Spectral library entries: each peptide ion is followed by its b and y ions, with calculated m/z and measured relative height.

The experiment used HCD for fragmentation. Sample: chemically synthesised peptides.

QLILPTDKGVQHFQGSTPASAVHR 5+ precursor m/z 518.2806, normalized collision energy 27
  156.59[6] = y2++
  175.12[14] = y1
  206.13[13] = y3++
  241.65[14] = y4++
  242.15[16] = b2
  285.16[39] = y5++
  312.18[41] = y2
  355.23[6] = b3
  369.21[58] = y7++
  370.86[1] = y11+++
  411.25[49] = y3
  419.73[4] = y8++
  419.88[4] = y12+++
  463.25[2] = y9++
  468.32[2] = b4
  482.28[41] = y4
  491.76[8] = y10++
  541.28[4] = y15+++
  555.79[6] = y11++
  560.29[8] = y16+++
  569.32[100] = y5
  602.98[5] = y17+++
  617.66[4] = b17+++
  629.32[9] = y12++
  640.35[21] = y6
  675.01[6] = y19+++
  707.36[35] = y20+++
  737.41[17] = y7
  811.41[3] = y15++
  925.99[2] = b17++

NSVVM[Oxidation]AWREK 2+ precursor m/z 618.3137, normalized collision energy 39
  147.11[44] = y1
  202.08[76] = b2
  301.15[75] = b3
  418.71[12] = y6++
  432.26[26] = y3
  468.24[17] = y7++
  517.78[8] = y8++
  561.29[11] = y9++
  618.34[100] = y4
  689.37[56] = y5
  836.41[45] = y6
  935.48[50] = y7

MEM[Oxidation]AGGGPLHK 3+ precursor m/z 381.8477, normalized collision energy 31
  147.11[88] = y1
  247.66[39] = y4++
  261.09[29] = b2
  276.17[38] = y5++
  284.17[100] = y2
  304.68[19] = y6++
  333.19[36] = y7++
  368.71[31] = y8++
  397.26[20] = y3
  408.13[43] = b3
  442.23[28] = y9++
  479.16[17] = b4
  494.31[50] = y4
  536.18[11] = b5
  551.33[36] = y5
  608.35[54] = y6
  665.37[95] = y7
  736.41[87] = y8